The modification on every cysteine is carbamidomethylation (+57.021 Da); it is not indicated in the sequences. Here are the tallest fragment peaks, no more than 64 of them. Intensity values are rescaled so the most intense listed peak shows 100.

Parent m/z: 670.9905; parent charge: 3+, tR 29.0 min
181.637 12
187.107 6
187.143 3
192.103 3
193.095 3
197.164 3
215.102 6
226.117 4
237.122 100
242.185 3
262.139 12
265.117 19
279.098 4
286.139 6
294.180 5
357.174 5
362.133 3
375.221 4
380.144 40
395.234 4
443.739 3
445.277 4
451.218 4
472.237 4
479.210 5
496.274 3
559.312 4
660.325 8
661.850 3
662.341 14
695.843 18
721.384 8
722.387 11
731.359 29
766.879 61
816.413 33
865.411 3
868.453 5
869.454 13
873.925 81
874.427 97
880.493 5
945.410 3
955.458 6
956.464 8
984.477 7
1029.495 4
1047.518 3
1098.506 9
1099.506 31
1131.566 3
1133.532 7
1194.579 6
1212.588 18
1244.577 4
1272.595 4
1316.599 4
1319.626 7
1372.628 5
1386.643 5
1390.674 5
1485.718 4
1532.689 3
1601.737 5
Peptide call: TYDVAAASVTNREEELDK
Conf.: 99%
Could also be: none in contention
Precursor error: -2.2 ppm; Share of listed intensity explained: 70%; Bond coverage: 10 of 17; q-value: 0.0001; Source protein: Phospholipid-transporting ATPase DNF2 (DNF2, Q12675); Precursor neutral mass: 2009.950 Da; Order taken from the database: S8-V9, T10-E15, D17-K18
Assigned peaks: 187.107 is internal SV | 215.102 is internal DV | 237.122 is a2 | 262.139 is y2 | 265.117 is b2 | 279.098 is internal YD | 286.139 is internal DVA | 357.174 is internal DVAA | 362.133 is b3-H2O | 375.221 is y3 | 380.144 is b3 | 451.218 is y7-NH3 2+ | 479.210 is b4 | 660.325 is y11 2+ | 695.843 is y12 2+ | 731.359 is y13 2+ | 766.879 is y14 2+ | 816.413 is y15 2+ | 865.411 is y16-NH3 2+ | 873.925 is y16 2+ | 874.427 is y16 2+ M+1 | 955.458 is y17 2+ | 1133.532 is y9 | 1319.626 is y11 | 1390.674 is y12
Likely co-fragmented peptide: KIDDFPQTTFK (2+), giving 242.185 is b2 | 294.180 is y2 | 472.237 is b4 | 496.274 is y4 | 721.384 is y6 | 868.453 is y7 | 1098.506 is y9

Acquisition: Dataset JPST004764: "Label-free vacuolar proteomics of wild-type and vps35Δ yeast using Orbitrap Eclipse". The analysed material came from Saccharomyces cerevisiae. Experimental condition: strain: BY4741; material: isolated vacuoles; genotype: vps35 deletion; time: stationary phase. The protease used was trypsin. MS/MS on Orbitrap Eclipse, fragmentation by HCD.